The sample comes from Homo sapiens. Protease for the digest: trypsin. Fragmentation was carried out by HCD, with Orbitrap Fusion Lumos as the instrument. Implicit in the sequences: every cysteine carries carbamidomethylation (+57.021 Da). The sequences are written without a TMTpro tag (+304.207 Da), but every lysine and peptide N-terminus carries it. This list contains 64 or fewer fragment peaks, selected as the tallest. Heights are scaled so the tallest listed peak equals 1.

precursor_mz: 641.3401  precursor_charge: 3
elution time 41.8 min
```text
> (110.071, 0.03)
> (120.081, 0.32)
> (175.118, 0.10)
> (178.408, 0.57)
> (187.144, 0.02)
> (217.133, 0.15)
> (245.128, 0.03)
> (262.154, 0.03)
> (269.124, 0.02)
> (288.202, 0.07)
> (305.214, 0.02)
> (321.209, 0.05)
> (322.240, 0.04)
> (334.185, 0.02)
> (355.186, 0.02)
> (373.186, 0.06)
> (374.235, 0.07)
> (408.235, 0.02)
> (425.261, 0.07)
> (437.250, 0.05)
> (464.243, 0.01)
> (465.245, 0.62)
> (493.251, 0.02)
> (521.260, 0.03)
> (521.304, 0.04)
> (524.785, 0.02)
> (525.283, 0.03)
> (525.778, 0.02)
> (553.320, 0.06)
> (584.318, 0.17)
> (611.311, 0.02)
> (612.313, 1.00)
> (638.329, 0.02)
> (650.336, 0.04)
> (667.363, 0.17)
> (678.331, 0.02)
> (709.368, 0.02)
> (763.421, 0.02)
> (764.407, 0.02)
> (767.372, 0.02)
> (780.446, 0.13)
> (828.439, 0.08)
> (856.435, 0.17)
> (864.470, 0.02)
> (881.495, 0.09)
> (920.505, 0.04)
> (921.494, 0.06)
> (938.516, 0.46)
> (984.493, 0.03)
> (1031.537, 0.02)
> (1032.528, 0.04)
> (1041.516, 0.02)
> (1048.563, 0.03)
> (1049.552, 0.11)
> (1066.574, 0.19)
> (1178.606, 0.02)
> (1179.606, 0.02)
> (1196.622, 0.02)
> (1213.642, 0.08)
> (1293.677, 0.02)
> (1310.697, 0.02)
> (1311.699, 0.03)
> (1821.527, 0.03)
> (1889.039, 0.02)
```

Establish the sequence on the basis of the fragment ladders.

The neutral mass of the precursor (m/z 641.3401, 3+) is 1920.998 Da.

y ions, from the C-terminus, starting at water plus a proton (19.018):
y1 175.118: +156.100 = R
y2 288.202: +113.084 = L/I
y3 425.261: +137.059 = H
y4 553.320: +128.059 = Q
y5 667.363: +114.043 = N
y6 780.446: +113.083 = L/I
y7 881.495: +101.049 = T
y8 938.516: +57.021 = G
y9 1066.574: +128.058 = Q
y10 1213.642: +147.068 = F
y11 1310.697: +97.055 = P
Taking the last y ion from MH+ leaves 611.31 = a mass that would fit C(+57.02) + F, after taking off the terminal +304.21

b ladder, read from the N-terminal end, beginning with a proton (1.007):
b1 465.245: +464.238 = C(+57.02) with the terminal +304.21
b2 612.313: +147.068 = F
b3 709.368: +97.055 = P
b4 856.435: +147.067 = F
b5 984.493: +128.058 = Q
b6 1041.516: +57.023 = G

The matched peptide reads CFPFQGTLNQHLR and has a calculated mass of 1920.995 Da. The steps do not tell L from I, so the letters chosen there are not shown by the ladders.

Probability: 0.99
Explained peaks: {"110.071": "imm(H)", "120.081": "imm(F)", "175.118": "y1", "217.133": "int FP-CO", "245.128": "int FP", "288.202": "y2", "305.214": "tag ion", "334.185": "y5^2+", "373.186": "int PFQ", "408.235": "y3-NH3", "425.261": "y3", "437.250": "a1", "465.245": "b1", "493.251": "int LNQH", "524.785": "y9-H2O^2+", "553.320": "y4", "584.318": "a2", "612.313": "b2", "650.336": "y5-NH3", "667.363": "y5", "709.368": "b3", "763.421": "y6-NH3", "780.446": "y6", "828.439": "a4", "856.435": "b4", "864.470": "y7-NH3", "881.495": "y7", "920.505": "y8-H2O", "921.494": "y8-NH3", "938.516": "y8", "984.493": "b5", "1041.516": "b6", "1048.563": "y9-H2O", "1049.552": "y9-NH3", "1066.574": "y9", "1196.622": "y10-NH3", "1213.642": "y10", "1293.677": "y11-NH3", "1310.697": "y11", "1311.699": "y11 isotope"}